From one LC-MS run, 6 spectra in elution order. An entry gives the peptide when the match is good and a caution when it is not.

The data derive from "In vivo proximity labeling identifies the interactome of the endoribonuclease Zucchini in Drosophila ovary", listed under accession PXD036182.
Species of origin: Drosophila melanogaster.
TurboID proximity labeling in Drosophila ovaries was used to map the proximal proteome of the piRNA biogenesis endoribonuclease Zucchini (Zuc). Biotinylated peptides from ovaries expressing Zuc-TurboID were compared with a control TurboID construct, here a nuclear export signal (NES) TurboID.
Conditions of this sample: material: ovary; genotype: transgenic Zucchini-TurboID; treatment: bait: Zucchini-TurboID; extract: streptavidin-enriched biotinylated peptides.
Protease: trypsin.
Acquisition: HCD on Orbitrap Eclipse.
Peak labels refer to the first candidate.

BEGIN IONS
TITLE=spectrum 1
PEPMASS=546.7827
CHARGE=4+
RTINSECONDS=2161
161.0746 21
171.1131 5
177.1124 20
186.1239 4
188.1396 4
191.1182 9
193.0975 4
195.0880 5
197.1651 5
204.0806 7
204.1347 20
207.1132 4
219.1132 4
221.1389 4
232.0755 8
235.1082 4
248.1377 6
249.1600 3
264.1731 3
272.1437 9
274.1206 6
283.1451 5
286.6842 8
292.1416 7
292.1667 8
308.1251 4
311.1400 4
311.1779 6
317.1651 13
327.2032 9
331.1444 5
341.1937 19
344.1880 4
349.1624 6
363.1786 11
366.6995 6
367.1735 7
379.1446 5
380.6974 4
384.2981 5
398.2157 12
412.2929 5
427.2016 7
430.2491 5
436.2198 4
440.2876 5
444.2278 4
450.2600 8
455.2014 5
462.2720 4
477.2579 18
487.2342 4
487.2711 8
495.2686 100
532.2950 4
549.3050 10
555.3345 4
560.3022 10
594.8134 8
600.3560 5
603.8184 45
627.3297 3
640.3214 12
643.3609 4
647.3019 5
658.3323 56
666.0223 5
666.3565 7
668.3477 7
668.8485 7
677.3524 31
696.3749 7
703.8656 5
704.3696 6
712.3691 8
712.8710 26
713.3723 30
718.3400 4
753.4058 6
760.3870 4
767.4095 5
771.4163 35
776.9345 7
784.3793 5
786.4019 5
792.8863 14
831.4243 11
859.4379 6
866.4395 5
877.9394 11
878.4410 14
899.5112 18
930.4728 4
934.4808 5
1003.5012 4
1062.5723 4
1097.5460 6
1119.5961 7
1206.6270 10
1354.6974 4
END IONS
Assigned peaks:
mz,ion
161.0746,a(1)
171.1131,IG internal
186.1239,y(2)-H2O
191.1182,AF-CO internal
195.0880,GH internal
204.0806,C[Carbamidomethyl]A-CO internal
204.1347,y(2)
207.1132,b(3)-NH3^2+
219.1132,AF internal
232.0755,C[Carbamidomethyl]A internal
235.1082,FS internal
248.1377,y(5)^2+
274.1206,LC[Carbamidomethyl] internal
292.1416,PGH internal
292.1667,b(5)-NH3^2+
308.1251,SGY internal
317.1651,b(2)
331.1444,GLC[Carbamidomethyl] internal
341.1937,y(3)
349.1624,PGHG internal
379.1446,C[Carbamidomethyl]AF internal
380.6974,b(6)^2+
398.2157,y(4)
412.2929,KIGL internal
430.2491,b(3)
436.2198,SGYK internal
444.2278,IGLC[Carbamidomethyl] internal
450.2600,y(8)^2+
455.2014,YPGH internal
462.2720,GYKI internal
487.2711,b(4)
495.2686,y(5)
560.3022,y(10)^2+
594.8134,y(11)-H2O^2+
600.3560,b(5)
603.8184,y(11)^2+
658.3323,y(6)
666.0223,y(18)^3+
666.3565,y(18)^3+ 13C
668.3477,y(12)-H2O^2+
668.8485,y(12)-H2O^2+ 13C
677.3524,y(12)^2+
703.8656,y(13)-H2O^2+
704.3696,y(13)-H2O^2+ 13C
712.8710,y(13)^2+
713.3723,y(13)^2+ 13C
760.3870,b(6)
771.4163,y(7)
784.3793,y(14)-NH3^2+
792.8863,y(14)^2+
831.4243,b(7)
877.9394,y(16)^2+
878.4410,y(16)^2+ 13C
899.5112,y(8)
934.4808,y(17)^2+
1062.5723,y(9)
1119.5961,y(10)
1206.6270,y(11)
Peptide call: [Carbamidomethyl]-MKIGLC[Carbamidomethyl]AFSGYKIYPGHGK, toss-up, 60% / MK[Carbamidomethyl]IGLC[Carbamidomethyl]AFSGYKIYPGHGK, long shot, 25%
Taxon: Drosophila melanogaster

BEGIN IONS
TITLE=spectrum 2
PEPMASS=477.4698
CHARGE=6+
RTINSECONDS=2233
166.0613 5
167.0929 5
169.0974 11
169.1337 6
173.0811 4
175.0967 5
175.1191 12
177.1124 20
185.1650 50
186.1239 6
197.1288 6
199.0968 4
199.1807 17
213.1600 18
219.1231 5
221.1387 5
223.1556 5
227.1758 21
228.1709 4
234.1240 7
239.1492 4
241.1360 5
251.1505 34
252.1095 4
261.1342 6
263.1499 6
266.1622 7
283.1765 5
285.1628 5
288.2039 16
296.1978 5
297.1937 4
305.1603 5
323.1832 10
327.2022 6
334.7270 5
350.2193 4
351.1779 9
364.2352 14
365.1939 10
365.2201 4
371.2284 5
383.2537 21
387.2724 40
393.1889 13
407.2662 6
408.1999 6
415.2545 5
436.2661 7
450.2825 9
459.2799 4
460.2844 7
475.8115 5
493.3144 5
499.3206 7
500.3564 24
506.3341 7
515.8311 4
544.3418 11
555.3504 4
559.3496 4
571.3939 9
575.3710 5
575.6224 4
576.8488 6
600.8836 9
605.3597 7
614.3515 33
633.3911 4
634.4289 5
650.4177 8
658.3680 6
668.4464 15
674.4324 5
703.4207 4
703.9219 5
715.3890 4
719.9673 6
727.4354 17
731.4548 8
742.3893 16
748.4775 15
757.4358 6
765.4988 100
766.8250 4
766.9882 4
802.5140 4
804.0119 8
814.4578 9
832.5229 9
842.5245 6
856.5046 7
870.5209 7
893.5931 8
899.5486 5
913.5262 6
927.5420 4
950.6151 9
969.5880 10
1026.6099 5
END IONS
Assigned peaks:
mz,ion
169.0974,PA internal
169.1337,PV-CO internal
175.1191,y(1)
185.1650,a(2)
197.1288,PV internal
213.1600,b(2)
223.1556,LH-CO internal
228.1709,VK internal
251.1505,LH internal
252.1095,NH internal
283.1765,K[Carbamidomethyl]P internal
288.2039,y(2)
296.1978,PVV internal
297.1937,KPA internal
323.1832,HK[Carbamidomethyl] internal
327.2022,LVN internal
334.7270,y(6)^2+
350.2193,VLH internal
351.1779,VNH internal
365.2201,PAPV internal
383.2537,y(7)^2+
387.2724,y(3)
407.2662,PPLV internal
436.2661,LHK[Carbamidomethyl] internal
475.8115,y(8)^2+
499.3206,y(13)^3+
500.3564,y(4)
506.3341,PPLVV internal
544.3418,y(9)^2+
555.3504,y(15)^3+
571.3939,y(5)
600.8836,y(10)^2+
634.4289,PPLVVK internal
650.4177,y(11)^2+
668.4464,y(6)
731.4548,b(14)^2+
748.4775,y(13)^2+
757.4358,b(7)
765.4988,y(7)
832.5229,y(15)^2+
842.5245,a(8)
870.5209,b(8)
950.6151,y(8)
969.5880,b(9)
Peptide call: VLVNHPPLVVKPAPVVLHK[Carbamidomethyl]PPAIVLR, toss-up, 60% / VLVNHPPLVVKPAPVVLH[Carbamidomethyl]KPPAIVLR, long shot, 15%

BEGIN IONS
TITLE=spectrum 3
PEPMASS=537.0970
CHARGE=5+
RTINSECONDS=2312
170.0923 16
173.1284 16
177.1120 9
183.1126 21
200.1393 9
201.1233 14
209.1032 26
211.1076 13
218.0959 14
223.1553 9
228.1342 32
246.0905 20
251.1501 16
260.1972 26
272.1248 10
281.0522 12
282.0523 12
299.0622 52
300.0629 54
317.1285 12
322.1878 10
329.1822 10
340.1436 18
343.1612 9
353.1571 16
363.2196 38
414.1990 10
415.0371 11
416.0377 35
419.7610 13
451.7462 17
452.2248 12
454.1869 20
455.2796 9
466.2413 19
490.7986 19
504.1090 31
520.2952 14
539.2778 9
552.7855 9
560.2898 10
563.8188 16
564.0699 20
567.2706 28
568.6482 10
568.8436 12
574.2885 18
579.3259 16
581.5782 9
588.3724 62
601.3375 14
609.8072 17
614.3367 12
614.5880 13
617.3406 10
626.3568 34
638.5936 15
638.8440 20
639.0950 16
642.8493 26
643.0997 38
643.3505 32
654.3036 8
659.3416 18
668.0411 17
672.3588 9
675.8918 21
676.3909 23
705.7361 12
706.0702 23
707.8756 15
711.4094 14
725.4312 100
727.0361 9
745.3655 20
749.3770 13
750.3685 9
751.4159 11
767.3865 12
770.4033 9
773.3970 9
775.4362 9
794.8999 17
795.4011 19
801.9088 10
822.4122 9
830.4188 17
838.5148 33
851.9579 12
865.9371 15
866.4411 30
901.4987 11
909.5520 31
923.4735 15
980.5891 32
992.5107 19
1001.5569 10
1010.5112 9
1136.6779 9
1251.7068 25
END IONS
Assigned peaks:
mz,ion
200.1393,a(2)
211.1076,b(2)-NH3
228.1342,b(2)
260.1972,y(2)
272.1248,VN[Deamidated]G internal
317.1285,NMA internal
322.1878,AHL internal
329.1822,SQI internal
340.1436,MAH internal
343.1612,AVN[Deamidated]G internal
353.1571,HSQ internal
363.2196,y(6)^2+
419.7610,y(7)^2+
454.1869,NMAH internal
455.2796,y(8)^2+
466.2413,IHSQ internal
490.7986,y(9)^2+
520.2952,y(15)^3+
539.2778,a(5)
567.2706,b(5)
568.8436,y(11)^2+
588.3724,y(5)
601.3375,y(18)^3+
626.3568,y(12)^2+
668.0411,y(20)^3+
675.8918,y(13)^2+
676.3909,y(13)^2+ 13C
705.7361,y(21)^3+
706.0702,y(21)^3+ 13C
711.4094,y(14)^2+
725.4312,y(6)
749.3770,b(7)-H2O
751.4159,y(22)^3+
767.3865,b(7)
770.4033,b(23)^3+
773.3970,b(15)^2+
801.9088,b(16)^2+
838.5148,y(7)
851.9579,y(17)^2+
901.4987,y(18)^2+
909.5520,y(8)
980.5891,y(9)
1001.5569,y(20)^2+
1136.6779,y(11)
1251.7068,y(12)
Peptide call: INMAHLSIVGSHAVN[Deamidated]GVAAIHSQILK, near certain, 99%
Mods: deamidation on N15; Explained intensity: 48%; Bond coverage: 20 of 25; Taxon: Drosophila melanogaster

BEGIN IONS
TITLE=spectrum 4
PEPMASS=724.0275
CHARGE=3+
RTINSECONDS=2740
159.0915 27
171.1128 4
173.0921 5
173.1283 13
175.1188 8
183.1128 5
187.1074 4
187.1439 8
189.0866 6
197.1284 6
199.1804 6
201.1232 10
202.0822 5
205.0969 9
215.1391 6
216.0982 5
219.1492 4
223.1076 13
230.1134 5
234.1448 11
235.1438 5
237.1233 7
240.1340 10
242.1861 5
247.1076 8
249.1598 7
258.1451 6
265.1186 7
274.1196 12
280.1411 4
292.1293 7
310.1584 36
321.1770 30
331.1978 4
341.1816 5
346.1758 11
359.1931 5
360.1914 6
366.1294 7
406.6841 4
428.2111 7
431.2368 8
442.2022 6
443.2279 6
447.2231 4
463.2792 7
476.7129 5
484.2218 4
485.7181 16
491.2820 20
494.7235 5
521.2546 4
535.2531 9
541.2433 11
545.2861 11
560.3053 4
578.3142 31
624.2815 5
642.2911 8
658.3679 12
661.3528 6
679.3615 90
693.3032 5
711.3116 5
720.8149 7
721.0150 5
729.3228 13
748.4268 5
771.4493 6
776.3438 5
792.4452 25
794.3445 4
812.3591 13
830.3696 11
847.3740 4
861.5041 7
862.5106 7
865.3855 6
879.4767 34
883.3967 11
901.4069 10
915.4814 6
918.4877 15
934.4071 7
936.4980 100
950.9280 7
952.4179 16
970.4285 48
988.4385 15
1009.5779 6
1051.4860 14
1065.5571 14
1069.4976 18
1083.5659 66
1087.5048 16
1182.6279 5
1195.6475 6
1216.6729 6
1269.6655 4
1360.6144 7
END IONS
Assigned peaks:
mz,ion
171.1128,GI internal
173.0921,TA internal
173.1283,SI-CO internal
183.1128,SI-H2O internal
187.1074,SV internal
187.1439,IT-CO internal
189.0866,b(2)
197.1284,IT-H2O internal
201.1232,SI internal
205.0969,FG internal
215.1391,IT internal
234.1448,y(2)
240.1340,ASV-H2O internal
258.1451,ASV internal
274.1196,FGS-H2O internal
292.1293,FGS internal
321.1770,y(3)
359.1931,TASV internal
406.6841,b(6)-H2O^2+
431.2368,y(9)-H2O^2+
442.2022,b(7)-H2O^2+
484.2218,EK[Biotin] internal
485.7181,b(8)-H2O^2+
491.2820,y(5)
494.7235,b(8)^2+
535.2531,b(9)-H2O^2+
541.2433,GEK[Biotin] internal
560.3053,y(6)-H2O
578.3142,y(6)
642.2911,TGEK[Biotin] internal
661.3528,y(7)-H2O
679.3615,y(7)
711.3116,b(5)-H2O
729.3228,b(5)
792.4452,y(8)
812.3591,b(6)-H2O
830.3696,b(6)
879.4767,y(9)
883.3967,b(7)-H2O
901.4069,b(7)
918.4877,y(10)-H2O
936.4980,y(10)
970.4285,b(8)-H2O
988.4385,b(8)
1065.5571,y(11)-H2O
1069.4976,b(9)-H2O
1083.5659,y(11)
1087.5048,b(9)
1182.6279,y(12)
1269.6655,y(13)
1360.6144,b(12)-H2O
Peptide call: STGEK[Biotin]TASVFGSITSGISSK, very likely, 90%
Mods: biotinylation on K5; Explained intensity: 68%; Bond coverage: 14 of 19

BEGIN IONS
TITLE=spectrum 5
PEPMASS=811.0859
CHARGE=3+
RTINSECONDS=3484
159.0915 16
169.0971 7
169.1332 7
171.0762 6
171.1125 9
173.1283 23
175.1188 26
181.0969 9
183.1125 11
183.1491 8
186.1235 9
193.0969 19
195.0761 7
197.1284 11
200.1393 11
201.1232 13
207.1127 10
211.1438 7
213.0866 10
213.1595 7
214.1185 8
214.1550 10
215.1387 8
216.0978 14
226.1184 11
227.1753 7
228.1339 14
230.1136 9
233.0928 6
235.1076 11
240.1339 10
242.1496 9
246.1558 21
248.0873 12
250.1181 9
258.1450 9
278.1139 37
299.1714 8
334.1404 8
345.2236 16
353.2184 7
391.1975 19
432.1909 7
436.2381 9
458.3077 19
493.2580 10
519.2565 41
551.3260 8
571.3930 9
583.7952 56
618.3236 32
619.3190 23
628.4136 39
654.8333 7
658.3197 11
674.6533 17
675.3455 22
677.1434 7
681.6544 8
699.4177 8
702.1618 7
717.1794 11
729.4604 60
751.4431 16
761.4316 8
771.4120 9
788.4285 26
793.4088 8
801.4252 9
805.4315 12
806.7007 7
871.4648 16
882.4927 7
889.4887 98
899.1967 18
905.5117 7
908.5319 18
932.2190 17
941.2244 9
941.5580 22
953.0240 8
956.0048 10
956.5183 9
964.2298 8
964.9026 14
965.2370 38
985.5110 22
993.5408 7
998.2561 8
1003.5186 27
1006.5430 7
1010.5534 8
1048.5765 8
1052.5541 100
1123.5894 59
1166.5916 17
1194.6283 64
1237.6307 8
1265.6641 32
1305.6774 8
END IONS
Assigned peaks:
mz,ion
171.1125,GI internal
175.1188,y(1)
193.0969,a(1)
197.1284,LT-H2O internal
200.1393,QV-CO internal
207.1127,YA-CO internal
213.1595,LV internal
214.1185,AAA internal
214.1550,IQ-CO internal
215.1387,LT internal
216.0978,TN internal
227.1753,LL internal
228.1339,QV internal
235.1076,YA internal
242.1496,IQ internal
246.1558,y(2)
250.1181,a(2)
278.1139,b(2)
299.1714,GIQ internal
345.2236,y(3)
391.1975,b(3)
432.1909,C[Carbamidomethyl]TGL internal
458.3077,y(4)
519.2565,b(4)
571.3930,y(5)
618.3236,b(5)
628.4136,y(6)
658.3197,b(6)-NH3
675.3455,b(6)
729.4604,y(7)
788.4285,b(7)
871.4648,b(8)-H2O
985.5110,b(9)-H2O
1003.5186,b(9)
1052.5541,y(9)
1123.5894,y(10)
1166.5916,b(10)
1194.6283,y(11)
1237.6307,b(11)
1265.6641,y(12)
Peptide call: [Carbamidomethyl]-YGIQVGLTNYAAAYC[Carbamidomethyl]TGLLVAR, toss-up, 45%

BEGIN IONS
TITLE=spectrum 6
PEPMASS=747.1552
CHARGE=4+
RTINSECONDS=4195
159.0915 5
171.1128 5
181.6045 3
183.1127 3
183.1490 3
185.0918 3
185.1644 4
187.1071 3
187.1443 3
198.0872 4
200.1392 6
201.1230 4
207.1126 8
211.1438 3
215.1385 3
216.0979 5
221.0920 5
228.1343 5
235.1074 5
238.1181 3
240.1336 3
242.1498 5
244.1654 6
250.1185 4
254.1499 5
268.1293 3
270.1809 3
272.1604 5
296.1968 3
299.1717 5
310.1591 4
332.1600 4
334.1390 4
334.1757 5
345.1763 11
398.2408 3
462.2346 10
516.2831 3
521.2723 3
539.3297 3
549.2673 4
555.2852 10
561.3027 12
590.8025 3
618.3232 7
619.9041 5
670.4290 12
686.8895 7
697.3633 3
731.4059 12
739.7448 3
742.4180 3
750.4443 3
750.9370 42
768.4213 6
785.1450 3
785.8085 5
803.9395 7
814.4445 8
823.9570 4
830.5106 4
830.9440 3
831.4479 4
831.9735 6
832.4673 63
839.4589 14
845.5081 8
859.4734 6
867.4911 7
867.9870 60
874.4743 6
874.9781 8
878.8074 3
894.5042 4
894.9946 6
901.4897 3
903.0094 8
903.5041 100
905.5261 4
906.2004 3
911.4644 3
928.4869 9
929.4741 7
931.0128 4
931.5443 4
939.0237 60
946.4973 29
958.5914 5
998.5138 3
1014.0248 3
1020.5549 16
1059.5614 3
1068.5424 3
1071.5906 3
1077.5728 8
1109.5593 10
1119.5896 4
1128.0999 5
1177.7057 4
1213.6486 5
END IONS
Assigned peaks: none
Peptide call: unknown